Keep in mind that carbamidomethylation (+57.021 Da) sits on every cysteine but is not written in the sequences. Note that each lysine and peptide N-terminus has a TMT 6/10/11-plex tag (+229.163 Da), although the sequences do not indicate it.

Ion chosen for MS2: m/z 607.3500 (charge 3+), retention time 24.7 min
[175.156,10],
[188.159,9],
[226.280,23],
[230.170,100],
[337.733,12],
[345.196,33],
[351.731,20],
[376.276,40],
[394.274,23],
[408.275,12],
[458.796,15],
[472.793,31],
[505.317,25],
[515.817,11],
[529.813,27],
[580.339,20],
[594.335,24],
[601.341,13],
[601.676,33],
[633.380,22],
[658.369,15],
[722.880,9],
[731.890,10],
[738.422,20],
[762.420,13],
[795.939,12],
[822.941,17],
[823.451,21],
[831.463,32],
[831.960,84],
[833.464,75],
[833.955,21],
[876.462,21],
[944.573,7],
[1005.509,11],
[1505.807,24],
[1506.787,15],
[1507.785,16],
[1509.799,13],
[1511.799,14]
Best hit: DKLENEQEK
Conf.: confident
Modifications: only the fixed ones; Elemental formula: C70[13C]12H137N16[15N]3O26; Error: -0.8 ppm; Cleavages seen: 8 of 8; From protein: PHD finger protein 14 (PHF14, O94880); Measured neutral mass: 1819.028 Da; Order not shown by the fragments: none
Peak labels:
[175.156,10] = none,
[188.159,9] = none,
[226.280,23] = none,
[230.170,100] = intact tag,
[337.733,12] = none,
[345.196,33] = b1,
[351.731,20] = b2++,
[376.276,40] = y1,
[394.274,23] = none,
[408.275,12] = b3++,
[458.796,15] = none,
[472.793,31] = b4++,
[505.317,25] = y2,
[515.817,11] = none,
[529.813,27] = b5++,
[580.339,20] = none,
[594.335,24] = b6++,
[601.341,13] = precursor-H2O+++,
[601.676,33] = precursor-NH3+++,
[633.380,22] = y3,
[658.369,15] = b7++,
[722.880,9] = b8++,
[731.890,10] = none,
[738.422,20] = y8++,
[762.420,13] = y4,
[795.939,12] = none,
[822.941,17] = none,
[823.451,21] = none,
[831.463,32] = none,
[831.960,84] = none,
[833.464,75] = none,
[833.955,21] = none,
[876.462,21] = y5,
[944.573,7] = b4,
[1005.509,11] = y6,
[1505.807,24] = none,
[1506.787,15] = none,
[1507.785,16] = none,
[1509.799,13] = none,
[1511.799,14] = none

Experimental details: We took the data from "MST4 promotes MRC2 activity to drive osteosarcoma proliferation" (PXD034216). Sample: Homo sapiens. Conditions of this sample: strain: SaOS-2; material: osteosarcoma cells; tmt mix: MST4 overexpression and empty vector control, three replicates each. The protease used was trypsin. Mass spectrometer Orbitrap Fusion, fragmentation HCD.